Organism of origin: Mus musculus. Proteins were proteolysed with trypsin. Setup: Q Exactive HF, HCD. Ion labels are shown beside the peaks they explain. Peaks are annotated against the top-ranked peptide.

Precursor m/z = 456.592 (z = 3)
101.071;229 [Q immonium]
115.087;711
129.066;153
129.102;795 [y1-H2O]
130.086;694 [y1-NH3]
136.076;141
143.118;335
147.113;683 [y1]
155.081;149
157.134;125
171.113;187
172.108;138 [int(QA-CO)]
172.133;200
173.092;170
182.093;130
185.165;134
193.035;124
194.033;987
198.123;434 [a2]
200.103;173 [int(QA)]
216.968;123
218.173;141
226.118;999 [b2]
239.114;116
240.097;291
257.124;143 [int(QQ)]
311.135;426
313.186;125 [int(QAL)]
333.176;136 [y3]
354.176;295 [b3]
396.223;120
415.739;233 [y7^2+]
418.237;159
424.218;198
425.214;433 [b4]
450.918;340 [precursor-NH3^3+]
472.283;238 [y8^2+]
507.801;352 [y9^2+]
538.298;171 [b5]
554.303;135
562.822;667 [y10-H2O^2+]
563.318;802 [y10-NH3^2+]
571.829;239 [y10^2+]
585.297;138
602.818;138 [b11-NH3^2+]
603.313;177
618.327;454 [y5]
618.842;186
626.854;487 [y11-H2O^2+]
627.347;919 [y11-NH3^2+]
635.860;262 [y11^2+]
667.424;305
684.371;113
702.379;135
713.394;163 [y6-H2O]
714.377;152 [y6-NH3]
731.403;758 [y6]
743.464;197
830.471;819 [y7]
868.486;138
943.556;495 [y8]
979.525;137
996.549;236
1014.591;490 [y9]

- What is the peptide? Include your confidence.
  PQQALVIREGEK
Match confidence: near certain, 99%

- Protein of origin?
  Sodium/potassium-transporting ATPase subunit alpha-2 (Atp1a2, Q6PIE5), residues 164 to 175; it is shared, with other genes numbering 1.

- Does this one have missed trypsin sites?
  1, located after R8.

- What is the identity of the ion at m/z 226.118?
  Assignment for m/z 226.118: b2, i.e. the first 2 residues (PQ), charge 1+.

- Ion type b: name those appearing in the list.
  b2, b3, b4 and b5.